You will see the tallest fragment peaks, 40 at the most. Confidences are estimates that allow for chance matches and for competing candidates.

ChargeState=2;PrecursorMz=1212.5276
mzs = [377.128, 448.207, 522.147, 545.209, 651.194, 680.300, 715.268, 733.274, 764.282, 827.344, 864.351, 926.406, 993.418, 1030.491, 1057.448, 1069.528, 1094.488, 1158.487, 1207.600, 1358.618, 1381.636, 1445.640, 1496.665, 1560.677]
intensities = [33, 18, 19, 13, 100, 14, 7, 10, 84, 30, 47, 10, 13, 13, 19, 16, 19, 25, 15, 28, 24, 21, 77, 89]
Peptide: C(cam)SDVSTTIDSSLTMVM(ox)GDDM(ox)VK (90%)
Modifications: carbamidomethylation on C1, oxidation on M16 and oxidation on M20 | Formula: C95H162N24O41S4 | Monoisotopic mass: 2423.0212 Da | Bonds covered: 8 of 21 | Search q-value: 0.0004 | Stretches of unproven order: C1-I8, S11-L12, G17-K22
Assignments: 680.300 is y6; 827.344 is y7; 926.406 is y8; 1057.448 is y9; 1158.487 is y10; 1358.618 is y12; 1445.640 is y13; 1560.677 is y14

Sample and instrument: The sample comes from Arabidopsis thaliana. Proteins were digested with trypsin. The instrument was Q Exactive.